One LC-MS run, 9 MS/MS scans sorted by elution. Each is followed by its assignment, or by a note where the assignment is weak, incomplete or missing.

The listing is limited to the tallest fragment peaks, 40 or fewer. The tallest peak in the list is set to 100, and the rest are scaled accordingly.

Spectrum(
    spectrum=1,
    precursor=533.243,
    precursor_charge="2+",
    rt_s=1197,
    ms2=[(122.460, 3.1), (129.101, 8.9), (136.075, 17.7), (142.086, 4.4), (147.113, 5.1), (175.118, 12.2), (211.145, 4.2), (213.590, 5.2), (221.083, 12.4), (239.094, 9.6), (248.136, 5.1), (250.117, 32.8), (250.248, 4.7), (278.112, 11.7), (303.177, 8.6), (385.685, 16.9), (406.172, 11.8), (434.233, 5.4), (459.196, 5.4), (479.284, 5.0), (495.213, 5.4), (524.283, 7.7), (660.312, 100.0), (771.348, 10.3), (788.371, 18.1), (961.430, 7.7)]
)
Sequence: NYQPC[+58.0055]VQR
Assignment confidence: high, 90%
Organism: Mus musculus
Peak identities:
- 660.312: y5
- 250.117: a2
- 788.371: y6
- 136.075: imm(Y)
- 175.118: y1
- 406.172: b3
- 278.112: b2
- 771.348: y6-NH3
- 303.177: y2

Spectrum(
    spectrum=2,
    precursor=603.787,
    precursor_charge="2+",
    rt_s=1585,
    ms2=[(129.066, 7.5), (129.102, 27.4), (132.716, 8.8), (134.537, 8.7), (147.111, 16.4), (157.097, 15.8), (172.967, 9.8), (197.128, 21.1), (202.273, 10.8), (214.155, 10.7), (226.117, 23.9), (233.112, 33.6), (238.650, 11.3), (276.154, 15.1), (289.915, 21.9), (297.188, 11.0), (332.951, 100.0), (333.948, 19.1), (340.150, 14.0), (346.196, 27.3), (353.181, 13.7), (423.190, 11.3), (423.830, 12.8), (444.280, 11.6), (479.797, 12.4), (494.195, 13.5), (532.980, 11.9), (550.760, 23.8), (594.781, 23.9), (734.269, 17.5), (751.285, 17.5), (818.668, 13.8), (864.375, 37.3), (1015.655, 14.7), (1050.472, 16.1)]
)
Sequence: VGSVLQEGC[+58.0055]EK
Assignment confidence: high, 90%
Organism: Mus musculus
Peak identities:
- 864.375: y7
- 129.102: a2
- 594.781: prec-H2O++
- 226.117: b3-H2O
- 751.285: y6
- 734.269: y6-NH3
- 147.111: y1
- 1050.472: y9
- 157.097: b2
- 276.154: y2
- 494.195: y4

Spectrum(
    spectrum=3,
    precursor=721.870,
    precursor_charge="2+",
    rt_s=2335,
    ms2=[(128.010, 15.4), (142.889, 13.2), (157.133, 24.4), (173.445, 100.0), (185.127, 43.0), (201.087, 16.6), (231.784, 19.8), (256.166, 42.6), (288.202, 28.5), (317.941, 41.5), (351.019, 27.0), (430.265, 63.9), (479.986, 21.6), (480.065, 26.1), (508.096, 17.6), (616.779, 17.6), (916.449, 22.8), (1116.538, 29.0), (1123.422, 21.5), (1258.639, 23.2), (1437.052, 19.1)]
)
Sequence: unassigned

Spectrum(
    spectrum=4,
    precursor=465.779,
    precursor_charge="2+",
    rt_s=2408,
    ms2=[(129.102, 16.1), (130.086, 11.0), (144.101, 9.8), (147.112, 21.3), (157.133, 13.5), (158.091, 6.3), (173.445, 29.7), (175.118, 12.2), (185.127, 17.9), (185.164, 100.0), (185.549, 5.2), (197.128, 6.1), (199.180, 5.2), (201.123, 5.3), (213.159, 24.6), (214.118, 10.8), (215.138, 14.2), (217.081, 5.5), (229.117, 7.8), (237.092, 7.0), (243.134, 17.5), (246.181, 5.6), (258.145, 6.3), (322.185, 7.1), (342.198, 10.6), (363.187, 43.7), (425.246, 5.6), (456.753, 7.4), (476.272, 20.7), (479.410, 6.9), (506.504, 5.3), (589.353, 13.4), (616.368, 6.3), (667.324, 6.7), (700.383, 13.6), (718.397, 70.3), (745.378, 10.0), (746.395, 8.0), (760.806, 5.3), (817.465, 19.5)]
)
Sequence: LVEIISEK
Assignment confidence: high, 85%
Other candidates: LVELISEK [very low, 15%]
I/L variants: identical fragment masses.
Modifications: none
Peak identities for the leading candidate:
- 185.164: a2
- 718.397: y6
- 363.187: y3
- 213.159: b2
- 147.112: y1
- 476.272: y4
- 817.465: y7
- 243.134: internal EI
- 129.102: y1-H2O
- 215.138: internal EI-CO
- 700.383: y6-H2O
- 589.353: y5
- 130.086: y1-NH3
- 342.198: b3
- 229.117: internal VE
- 258.145: y2-H2O
- 217.081: internal SE
- 201.123: internal IS

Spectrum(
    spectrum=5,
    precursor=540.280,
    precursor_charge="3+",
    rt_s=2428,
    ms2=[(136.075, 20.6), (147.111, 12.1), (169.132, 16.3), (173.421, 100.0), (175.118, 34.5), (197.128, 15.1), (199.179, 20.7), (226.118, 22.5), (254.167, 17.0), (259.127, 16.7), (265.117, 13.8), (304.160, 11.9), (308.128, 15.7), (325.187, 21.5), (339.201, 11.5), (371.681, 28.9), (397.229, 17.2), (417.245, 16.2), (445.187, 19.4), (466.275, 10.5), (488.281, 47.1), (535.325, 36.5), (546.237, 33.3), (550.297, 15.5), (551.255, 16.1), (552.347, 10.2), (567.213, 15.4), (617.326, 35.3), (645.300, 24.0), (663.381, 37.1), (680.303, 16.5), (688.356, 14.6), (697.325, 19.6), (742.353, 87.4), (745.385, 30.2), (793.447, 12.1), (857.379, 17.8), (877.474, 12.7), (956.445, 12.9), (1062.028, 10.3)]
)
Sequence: LPQPVQVDPVTHC[+58.0055]K
Assignment confidence: high, 90%
Organism: Mus musculus
Peak identities:
- 742.353: y6
- 663.381: b6
- 535.325: b5
- 546.237: y4
- 371.681: y6++
- 645.300: y5
- 325.187: internal QPV
- 445.187: y3
- 857.379: y7
- 308.128: y2
- 550.297: internal PQPVQ
- 956.445: y8
- 877.474: b8
- 147.111: y1
- 339.201: b3

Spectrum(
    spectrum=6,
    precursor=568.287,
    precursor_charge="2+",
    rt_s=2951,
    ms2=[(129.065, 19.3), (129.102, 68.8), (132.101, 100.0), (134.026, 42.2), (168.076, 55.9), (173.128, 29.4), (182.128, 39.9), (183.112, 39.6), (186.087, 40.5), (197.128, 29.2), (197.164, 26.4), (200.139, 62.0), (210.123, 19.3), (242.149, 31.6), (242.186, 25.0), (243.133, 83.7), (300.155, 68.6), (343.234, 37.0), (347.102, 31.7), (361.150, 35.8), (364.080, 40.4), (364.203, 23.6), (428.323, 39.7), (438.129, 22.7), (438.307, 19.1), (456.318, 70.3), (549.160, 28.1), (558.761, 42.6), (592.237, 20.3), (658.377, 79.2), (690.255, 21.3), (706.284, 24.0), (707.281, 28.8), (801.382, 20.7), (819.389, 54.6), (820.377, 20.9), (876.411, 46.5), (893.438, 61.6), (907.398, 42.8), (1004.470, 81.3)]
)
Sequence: KITISDC[+58.0055]GQL
Assignment confidence: high, 90%
Organism: Mus musculus
Peak identities:
- 132.101: y1
- 243.133: y2-NH3
- 1004.470: b9
- 658.377: b6
- 456.318: b4
- 300.155: y3-NH3
- 819.389: b7
- 876.411: b8
- 186.087: internal GQ
- 364.080: internal SDC[+58.0055]
- 428.323: a4
- 343.234: b3
- 347.102: internal C[+58.0055]GQ
- 242.149: y2-H2O
- 242.186: b2
- 801.382: b7-H2O
- 438.307: b4-H2O

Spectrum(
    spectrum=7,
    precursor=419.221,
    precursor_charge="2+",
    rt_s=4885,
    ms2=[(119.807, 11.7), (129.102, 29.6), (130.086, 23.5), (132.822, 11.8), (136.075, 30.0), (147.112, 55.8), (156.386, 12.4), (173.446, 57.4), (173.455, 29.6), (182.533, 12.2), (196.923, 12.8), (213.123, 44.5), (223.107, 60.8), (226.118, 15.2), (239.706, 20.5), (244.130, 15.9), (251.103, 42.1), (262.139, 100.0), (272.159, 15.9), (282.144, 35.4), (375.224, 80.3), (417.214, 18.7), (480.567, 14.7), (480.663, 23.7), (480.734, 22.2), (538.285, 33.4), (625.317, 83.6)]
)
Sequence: no peptide assigned

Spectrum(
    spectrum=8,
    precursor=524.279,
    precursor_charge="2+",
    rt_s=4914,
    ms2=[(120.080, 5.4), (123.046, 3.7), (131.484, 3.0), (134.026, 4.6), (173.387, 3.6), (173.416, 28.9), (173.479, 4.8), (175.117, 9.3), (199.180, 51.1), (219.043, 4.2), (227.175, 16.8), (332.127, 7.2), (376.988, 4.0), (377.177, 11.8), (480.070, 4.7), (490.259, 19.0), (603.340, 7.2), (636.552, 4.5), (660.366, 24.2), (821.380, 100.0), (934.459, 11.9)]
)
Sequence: LLC[+58.0055]GLLSDR
Assignment confidence: high, 90%
Organism: Mus musculus
Peak identities:
- 821.380: y7
- 199.180: a2
- 660.366: y6
- 490.259: y4
- 227.175: b2
- 934.459: y8
- 377.177: y3
- 175.117: y1
- 603.340: y5
- 332.127: internal LC[+58.0055]G
- 219.043: internal C[+58.0055]G

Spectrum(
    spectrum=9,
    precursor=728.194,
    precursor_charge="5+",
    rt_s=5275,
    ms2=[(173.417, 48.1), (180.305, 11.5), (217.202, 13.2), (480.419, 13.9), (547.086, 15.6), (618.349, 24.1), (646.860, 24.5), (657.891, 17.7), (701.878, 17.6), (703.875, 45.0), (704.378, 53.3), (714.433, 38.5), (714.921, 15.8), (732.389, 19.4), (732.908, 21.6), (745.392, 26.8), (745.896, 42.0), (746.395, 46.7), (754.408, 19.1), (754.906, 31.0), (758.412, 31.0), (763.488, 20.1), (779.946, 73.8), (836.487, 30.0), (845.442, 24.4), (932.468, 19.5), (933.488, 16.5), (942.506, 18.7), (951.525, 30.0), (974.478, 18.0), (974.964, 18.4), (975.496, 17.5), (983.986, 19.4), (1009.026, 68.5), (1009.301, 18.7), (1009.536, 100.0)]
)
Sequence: no confident match

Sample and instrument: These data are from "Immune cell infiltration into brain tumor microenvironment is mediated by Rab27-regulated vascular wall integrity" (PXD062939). organism=Mus musculus. Brains digested with collagenase/dispase, Percoll cleanup, anti-CD31-APC FACS sorting into RIPA lysis buffer; label-free LC-MS/MS on Orbitrap Fusion (MS1 120k, HCD MS2 15k), Mascot search, Scaffold spectral counting. Proteolytic enzyme: trypsin. The peptides were measured on Orbitrap Fusion.